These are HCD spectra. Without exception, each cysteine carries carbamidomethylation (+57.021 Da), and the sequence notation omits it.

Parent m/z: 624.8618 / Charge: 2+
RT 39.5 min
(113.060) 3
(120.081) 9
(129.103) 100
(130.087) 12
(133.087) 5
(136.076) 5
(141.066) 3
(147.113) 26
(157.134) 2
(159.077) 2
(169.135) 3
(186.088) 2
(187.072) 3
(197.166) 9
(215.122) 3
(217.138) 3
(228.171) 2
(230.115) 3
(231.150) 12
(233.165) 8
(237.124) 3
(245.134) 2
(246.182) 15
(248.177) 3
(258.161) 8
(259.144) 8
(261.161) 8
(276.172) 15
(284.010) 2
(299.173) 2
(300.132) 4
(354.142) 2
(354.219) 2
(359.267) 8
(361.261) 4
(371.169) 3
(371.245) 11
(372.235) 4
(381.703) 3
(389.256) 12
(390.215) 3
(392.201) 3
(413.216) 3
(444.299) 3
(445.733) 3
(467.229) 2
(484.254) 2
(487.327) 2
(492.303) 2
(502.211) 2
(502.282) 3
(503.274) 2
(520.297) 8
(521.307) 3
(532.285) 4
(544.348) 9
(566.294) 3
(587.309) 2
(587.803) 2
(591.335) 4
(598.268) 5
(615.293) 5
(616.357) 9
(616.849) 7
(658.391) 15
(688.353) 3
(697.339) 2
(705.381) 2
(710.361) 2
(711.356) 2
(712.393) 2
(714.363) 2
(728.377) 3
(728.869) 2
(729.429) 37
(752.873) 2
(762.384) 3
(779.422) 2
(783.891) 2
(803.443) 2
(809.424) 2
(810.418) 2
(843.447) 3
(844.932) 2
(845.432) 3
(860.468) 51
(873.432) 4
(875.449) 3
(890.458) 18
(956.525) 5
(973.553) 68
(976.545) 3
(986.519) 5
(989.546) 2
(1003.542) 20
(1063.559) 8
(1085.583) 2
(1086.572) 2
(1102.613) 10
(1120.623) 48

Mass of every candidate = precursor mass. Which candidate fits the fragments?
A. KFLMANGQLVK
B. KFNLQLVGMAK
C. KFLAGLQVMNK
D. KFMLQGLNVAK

Answer: A
Ion matches (b and y): 20 for A, 6 for B, 9 for C and 9 for D.

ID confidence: 99%
Matched peaks: 120.08 = F immonium; 129.10 = y1-H2O; 130.09 = y1-NH3; 147.11 = y1; 186.09 = AN internal; 217.14 = LM-CO internal; 228.17 = y2-H2O; 233.17 = FL-CO internal; 245.13 = LM internal; 246.18 = y2; 248.18 = a2; 258.16 = b2-H2O; 259.14 = b2-NH3; 261.16 = FL internal; 276.17 = b2; 299.17 = GQL internal; 300.13 = NGQ internal; 359.27 = y3; 361.26 = a3; 371.17 = ANGQ internal; 371.25 = b3-H2O; 381.70 = b7++; 389.26 = b3; 392.20 = FLM internal; 413.22 = NGQL internal; 445.73 = b8++; 487.33 = y4; 492.30 = a4; 503.27 = b4-NH3; 520.30 = b4; 544.35 = y5; 591.34 = b5; 658.39 = y6; 688.35 = b6-NH3; 705.38 = b6; 729.43 = y7; 843.45 = y8-NH3; 860.47 = y8; 873.43 = b8-NH3; 890.46 = b8; 956.53 = y9-NH3; 973.55 = y9; 986.52 = b9-NH3; 1003.54 = b9; 1085.58 = b10-NH3; 1102.61 = b10; 1120.62 = y10